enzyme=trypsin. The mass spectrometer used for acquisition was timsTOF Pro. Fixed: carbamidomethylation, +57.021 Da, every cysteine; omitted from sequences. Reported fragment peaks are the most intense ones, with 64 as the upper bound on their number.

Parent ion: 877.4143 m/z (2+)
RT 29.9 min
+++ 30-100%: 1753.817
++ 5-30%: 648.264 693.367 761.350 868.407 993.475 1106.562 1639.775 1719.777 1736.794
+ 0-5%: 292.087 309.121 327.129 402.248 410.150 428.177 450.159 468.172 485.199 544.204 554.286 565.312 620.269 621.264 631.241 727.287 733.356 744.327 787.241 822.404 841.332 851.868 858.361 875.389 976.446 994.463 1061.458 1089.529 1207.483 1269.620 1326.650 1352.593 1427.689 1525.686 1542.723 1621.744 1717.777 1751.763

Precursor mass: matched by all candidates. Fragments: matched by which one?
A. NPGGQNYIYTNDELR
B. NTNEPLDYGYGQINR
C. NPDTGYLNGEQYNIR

NPDTGYLNGEQYNIR, candidate C.

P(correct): 0.99
Identified fragments:
309.121 b3-H2O
327.129 b3
402.248 y3
428.177 b4
468.172 b5-NH3
485.199 b5
565.312 y4
620.269 a6
631.241 b6-NH3
648.264 b6
693.367 y5
733.356 a7
744.327 b7-NH3
761.350 b7
822.404 y6
858.361 b8-NH3
868.407 p-H2O++
875.389 b8
976.446 y8-NH3
993.475 y8
1061.458 b10
1089.529 y9-NH3
1106.562 y9
1269.620 y10
1326.650 y11
1352.593 b12
1427.689 y12
1525.686 y13-NH3
1542.723 y13
1621.744 y14-H2O
1639.775 y14
1753.817 p